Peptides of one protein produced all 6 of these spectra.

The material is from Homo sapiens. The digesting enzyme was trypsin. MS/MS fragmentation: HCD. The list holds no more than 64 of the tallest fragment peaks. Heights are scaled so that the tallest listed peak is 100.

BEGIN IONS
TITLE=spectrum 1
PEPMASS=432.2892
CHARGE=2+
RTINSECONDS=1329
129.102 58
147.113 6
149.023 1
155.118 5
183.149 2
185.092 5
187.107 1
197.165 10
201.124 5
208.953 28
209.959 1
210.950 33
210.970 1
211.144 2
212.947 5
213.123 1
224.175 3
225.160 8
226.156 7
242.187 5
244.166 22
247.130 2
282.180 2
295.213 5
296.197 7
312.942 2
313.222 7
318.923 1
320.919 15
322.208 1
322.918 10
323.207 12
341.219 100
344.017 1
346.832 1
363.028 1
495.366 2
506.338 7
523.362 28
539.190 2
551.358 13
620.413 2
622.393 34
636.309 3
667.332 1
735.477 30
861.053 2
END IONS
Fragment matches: [(147.113, "y1"), (244.166, "y2"), (341.219, "y3"), (551.358, "y5"), (622.393, "y6"), (735.477, "y7"), (242.187, "b2"), (313.222, "b3"), (523.362, "b5"), (620.413, "b6"), (129.102, "y1-H2O"), (226.156, "y2-H2O"), (323.207, "y3-H2O"), (224.175, "b2-H2O"), (225.160, "b2-NH3"), (295.213, "b3-H2O"), (296.197, "b3-NH3"), (506.338, "b5-NH3"), (495.366, "a5"), (183.149, "internal PI-CO"), (211.144, "internal PI"), (282.180, "internal LAP")]
Peptide call: KLAPIPPK, very strong

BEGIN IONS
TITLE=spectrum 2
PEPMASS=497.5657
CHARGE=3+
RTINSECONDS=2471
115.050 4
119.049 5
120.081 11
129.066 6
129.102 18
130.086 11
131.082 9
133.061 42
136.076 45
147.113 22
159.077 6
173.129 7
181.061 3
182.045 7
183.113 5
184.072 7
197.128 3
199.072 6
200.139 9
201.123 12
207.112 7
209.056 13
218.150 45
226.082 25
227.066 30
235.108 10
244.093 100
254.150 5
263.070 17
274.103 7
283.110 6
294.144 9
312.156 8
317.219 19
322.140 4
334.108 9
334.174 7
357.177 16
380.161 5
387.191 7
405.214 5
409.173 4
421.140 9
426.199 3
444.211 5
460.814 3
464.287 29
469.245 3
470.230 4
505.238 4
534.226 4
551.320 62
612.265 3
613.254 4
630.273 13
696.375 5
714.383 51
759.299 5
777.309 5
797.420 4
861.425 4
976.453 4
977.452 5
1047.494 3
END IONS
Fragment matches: [(147.113, "y1"), (218.150, "y2"), (317.219, "y3"), (464.287, "y4"), (551.320, "y5"), (714.383, "y6"), (861.425, "y7"), (976.453, "y8"), (244.093, "b2"), (357.177, "b3"), (444.211, "b4"), (630.273, "b6"), (777.309, "b7"), (129.102, "y1-H2O"), (130.086, "y1-NH3"), (200.139, "y2-H2O"), (201.123, "y2-NH3"), (696.375, "y6-H2O"), (797.420, "y7-CH4SO"), (226.082, "b2-H2O"), (227.066, "b2-NH3"), (426.199, "b4-H2O"), (612.265, "b6-H2O"), (759.299, "b7-H2O"), (131.082, "internal SA-CO"), (159.077, "internal SA"), (207.112, "internal SF-CO"), (235.108, "internal SF"), (263.070, "internal DM[Oxidation]"), (274.103, "internal SAD"), (334.108, "internal ADM[Oxidation]"), (334.174, "internal SFV"), (387.191, "internal LSAD"), (405.214, "internal SFVA"), (421.140, "internal SADM[Oxidation]"), (120.081, "immonium F"), (136.076, "immonium Y"), (977.452, "y8 13C")]
Peptide call: DQLSADM[Oxidation]YSFVAK, very strong

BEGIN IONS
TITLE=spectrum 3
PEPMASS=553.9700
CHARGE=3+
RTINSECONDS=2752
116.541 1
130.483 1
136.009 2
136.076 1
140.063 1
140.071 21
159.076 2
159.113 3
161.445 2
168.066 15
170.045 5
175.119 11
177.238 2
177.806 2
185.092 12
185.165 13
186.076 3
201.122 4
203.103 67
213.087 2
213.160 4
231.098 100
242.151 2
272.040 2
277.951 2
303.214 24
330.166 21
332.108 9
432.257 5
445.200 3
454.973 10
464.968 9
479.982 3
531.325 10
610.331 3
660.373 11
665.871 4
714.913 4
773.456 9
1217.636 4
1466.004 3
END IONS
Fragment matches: [(175.119, "y1"), (303.214, "y2"), (432.257, "y3"), (531.325, "y4"), (660.373, "y5"), (773.456, "y6"), (1217.636, "y10"), (665.871, "y11++"), (231.098, "b2"), (330.166, "b3"), (213.087, "b2-H2O"), (203.103, "a2"), (185.165, "internal VL-CO"), (201.122, "internal LS"), (213.160, "internal VL"), (332.108, "internal SED")]
Peptide call: TEVLSEDLLQ[Deamidated]VEKR, strong

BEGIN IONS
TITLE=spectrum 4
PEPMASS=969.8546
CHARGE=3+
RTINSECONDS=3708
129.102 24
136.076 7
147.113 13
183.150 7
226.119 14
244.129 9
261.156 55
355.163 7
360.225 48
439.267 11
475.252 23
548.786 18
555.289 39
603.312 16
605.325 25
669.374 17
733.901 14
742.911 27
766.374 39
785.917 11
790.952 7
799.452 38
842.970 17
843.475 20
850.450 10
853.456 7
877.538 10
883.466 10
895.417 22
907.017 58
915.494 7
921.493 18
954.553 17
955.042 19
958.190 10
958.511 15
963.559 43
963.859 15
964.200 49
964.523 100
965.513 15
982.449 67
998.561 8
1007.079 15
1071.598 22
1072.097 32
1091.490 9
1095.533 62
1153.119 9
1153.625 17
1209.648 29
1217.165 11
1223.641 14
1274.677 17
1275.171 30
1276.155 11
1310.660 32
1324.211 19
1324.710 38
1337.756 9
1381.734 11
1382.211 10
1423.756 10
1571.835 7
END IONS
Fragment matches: [(147.113, "y1"), (261.156, "y2"), (360.225, "y3"), (475.252, "y4"), (603.312, "y5"), (766.374, "y6"), (895.417, "y7"), (982.449, "y8"), (1095.533, "y9"), (1310.660, "y11"), (1423.756, "y12"), (785.917, "y13++"), (548.786, "b9++"), (1209.648, "b10"), (605.325, "b10++"), (1337.756, "b11"), (669.374, "b11++"), (742.911, "b12++"), (799.452, "b13++"), (842.970, "b14++"), (907.017, "b15++"), (963.559, "b16++"), (1007.079, "b17++"), (1071.598, "b18++"), (1153.119, "b19++"), (1217.165, "b20++"), (1274.677, "b21++"), (1324.211, "b22++"), (129.102, "y1-H2O"), (244.129, "y2-NH3"), (733.901, "b12-H2O++"), (954.553, "b16-H2O++"), (955.042, "b16-NH3++"), (998.561, "b17-NH3++"), (963.859, "precursor-H2O+++"), (136.076, "immonium Y"), (843.475, "b14++ 13C"), (964.200, "precursor-H2O+++ 13C"), (1072.097, "b18++ 13C"), (1153.625, "b19++ 13C"), (1275.171, "b21++ 13C"), (1324.710, "b22++ 13C")]
Peptide call: ANHNNIRYLIKFLSKLSEYQDVNK, very strong

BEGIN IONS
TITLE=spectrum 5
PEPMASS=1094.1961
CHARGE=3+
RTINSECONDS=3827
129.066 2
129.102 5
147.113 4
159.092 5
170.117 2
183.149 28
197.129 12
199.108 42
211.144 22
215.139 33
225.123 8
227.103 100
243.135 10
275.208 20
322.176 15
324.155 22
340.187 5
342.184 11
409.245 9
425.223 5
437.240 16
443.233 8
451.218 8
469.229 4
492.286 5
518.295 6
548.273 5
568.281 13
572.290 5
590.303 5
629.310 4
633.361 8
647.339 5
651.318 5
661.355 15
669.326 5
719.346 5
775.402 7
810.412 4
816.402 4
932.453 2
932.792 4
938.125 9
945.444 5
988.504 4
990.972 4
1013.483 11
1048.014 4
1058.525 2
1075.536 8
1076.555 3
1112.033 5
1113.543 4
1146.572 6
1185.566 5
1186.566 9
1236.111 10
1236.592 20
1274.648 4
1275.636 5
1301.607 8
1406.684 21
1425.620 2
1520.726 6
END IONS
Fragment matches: [(147.113, "y1"), (275.208, "y2"), (518.295, "y4"), (647.339, "y5"), (775.402, "y6"), (988.504, "y8"), (1075.536, "y9"), (1146.572, "y10"), (1274.648, "y11"), (990.972, "y16++"), (1112.033, "y18++"), (1185.566, "y19++"), (1236.111, "y20++"), (1301.607, "y21++"), (1406.684, "y23++"), (1013.483, "y25+++"), (243.135, "b2"), (340.187, "b3"), (469.229, "b4"), (810.412, "b7"), (1058.525, "b9"), (129.102, "y1-H2O"), (629.310, "y11-NH3++"), (225.123, "b2-H2O"), (322.176, "b3-H2O"), (451.218, "b4-H2O"), (548.273, "b5-H2O"), (661.355, "b6-H2O"), (215.139, "a2"), (324.155, "internal PEP"), (342.184, "internal PLM"), (437.240, "internal LPEP"), (443.233, "internal PLMT"), (568.281, "internal PEPLM"), (590.303, "internal PLMTF"), (669.326, "internal PEPLMT"), (719.346, "internal PLMTFE"), (159.092, "immonium W")]
Peptide call: ELPEPLMTFELYDEWIQASNVQEQDKK, very strong

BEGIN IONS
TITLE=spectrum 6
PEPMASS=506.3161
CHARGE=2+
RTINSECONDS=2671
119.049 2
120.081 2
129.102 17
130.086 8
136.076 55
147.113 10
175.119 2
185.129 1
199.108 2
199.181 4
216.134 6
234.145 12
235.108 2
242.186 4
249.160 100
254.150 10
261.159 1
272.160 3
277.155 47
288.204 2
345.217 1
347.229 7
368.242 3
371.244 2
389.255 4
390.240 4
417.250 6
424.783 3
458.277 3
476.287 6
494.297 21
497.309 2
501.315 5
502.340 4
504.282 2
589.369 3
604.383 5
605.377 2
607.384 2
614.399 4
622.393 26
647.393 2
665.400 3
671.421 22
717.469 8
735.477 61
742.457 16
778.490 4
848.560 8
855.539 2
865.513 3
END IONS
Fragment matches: [(147.113, "y1"), (234.145, "y2"), (347.229, "y3"), (494.297, "y4"), (622.393, "y5"), (735.477, "y6"), (368.242, "y6++"), (848.560, "y7"), (424.783, "y7++"), (277.155, "b2"), (390.240, "b3"), (665.400, "b5"), (778.490, "b6"), (865.513, "b7"), (129.102, "y1-H2O"), (130.086, "y1-NH3"), (216.134, "y2-H2O"), (476.287, "y4-H2O"), (604.383, "y5-H2O"), (717.469, "y6-H2O"), (647.393, "b5-H2O"), (249.160, "a2"), (497.309, "precursor-H2O++"), (242.186, "internal IK"), (261.159, "internal FL"), (389.255, "internal IKF"), (502.340, "internal LIKF"), (120.081, "immonium F"), (136.076, "immonium Y")]
Peptide call: YLIKFLSK, very strong

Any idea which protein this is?
Rho GTPase-activating protein 44 (ARHGAP44, Q17R89).

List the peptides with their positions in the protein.
TEVLSEDLLQVEKR (22-35), DQLSADMYSFVAK (195-207), ELPEPLMTFELYDEWIQASNVQEQDKK (333-359), ANHNNIRYLIKFLSKLSEYQDVNK (373-396), YLIKFLSK (380-387), KLAPIPPK (650-657).

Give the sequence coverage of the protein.
Coverage by residue: 86 of 818 (11%).